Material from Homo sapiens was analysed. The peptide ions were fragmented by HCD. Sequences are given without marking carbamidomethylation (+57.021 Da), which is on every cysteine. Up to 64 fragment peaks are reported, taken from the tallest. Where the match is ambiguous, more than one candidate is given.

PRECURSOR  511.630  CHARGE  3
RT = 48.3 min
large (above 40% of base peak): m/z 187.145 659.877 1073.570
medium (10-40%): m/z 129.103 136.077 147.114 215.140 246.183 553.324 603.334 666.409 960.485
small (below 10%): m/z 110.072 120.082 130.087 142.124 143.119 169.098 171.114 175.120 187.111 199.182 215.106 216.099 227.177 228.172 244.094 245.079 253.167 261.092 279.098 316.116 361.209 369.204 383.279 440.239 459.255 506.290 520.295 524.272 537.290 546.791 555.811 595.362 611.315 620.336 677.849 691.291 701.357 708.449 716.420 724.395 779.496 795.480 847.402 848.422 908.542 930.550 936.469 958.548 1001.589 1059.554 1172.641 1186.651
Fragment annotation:
mz,ion
129.103,y(1)-H2O
130.087,y(1)-NH3
136.077,immonium Y
147.114,y(1)
187.111,internal-DV-CO
187.145,a(2)
199.182,internal-LI-CO
215.106,internal-DV
215.140,b(2)
227.177,internal-LI
228.172,y(2)-H2O
246.183,y(2)
279.098,internal-YD
361.209,y(3)
383.279,internal-ILR
524.272,y(4)
546.791,y(9)++
603.334,y(10)++
659.877,y(11)++
716.420,y(12)++
724.395,y(6)
936.469,y(8)
Proposed sequence: TLILRPDLSYDVK - 0.99
Modifications: none
Elemental formula: C70H117N17O21
Monoisotopic mass: 1531.8610 Da
Cleavages seen: 10 of 12
Precursor neutral mass: 1531.868 Da